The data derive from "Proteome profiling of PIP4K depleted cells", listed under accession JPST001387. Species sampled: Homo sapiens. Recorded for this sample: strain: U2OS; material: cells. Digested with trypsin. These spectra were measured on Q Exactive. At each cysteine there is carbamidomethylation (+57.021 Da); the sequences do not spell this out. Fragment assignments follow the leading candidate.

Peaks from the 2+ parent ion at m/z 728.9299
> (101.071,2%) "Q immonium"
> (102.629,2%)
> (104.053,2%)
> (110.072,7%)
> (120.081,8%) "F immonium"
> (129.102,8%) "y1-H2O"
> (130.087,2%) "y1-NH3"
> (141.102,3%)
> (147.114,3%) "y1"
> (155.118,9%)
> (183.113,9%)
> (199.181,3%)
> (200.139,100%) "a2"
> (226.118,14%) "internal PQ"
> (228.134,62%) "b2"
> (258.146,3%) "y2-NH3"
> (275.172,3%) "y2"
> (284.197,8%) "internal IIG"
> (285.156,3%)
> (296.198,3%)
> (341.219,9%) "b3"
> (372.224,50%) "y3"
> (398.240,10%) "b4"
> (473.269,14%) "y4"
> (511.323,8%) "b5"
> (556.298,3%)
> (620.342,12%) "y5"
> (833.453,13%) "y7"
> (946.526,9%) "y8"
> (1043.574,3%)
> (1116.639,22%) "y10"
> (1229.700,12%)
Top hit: NIIGLLNVFTPQK (prob. 99%)
Elemental formula: C68H113N17O18; Theoretical neutral mass: 1455.8449 Da; Precursor error: +0.2 ppm; Matched intensity: 86%; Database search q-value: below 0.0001; Protein: Mitogen-activated protein kinase 8 (MAPK8, P45983); Protein positions: 84-96; Species: Homo sapiens; Measured neutral mass: 1455.845 Da; Stretches of unproven order: N1-I2, N7-V8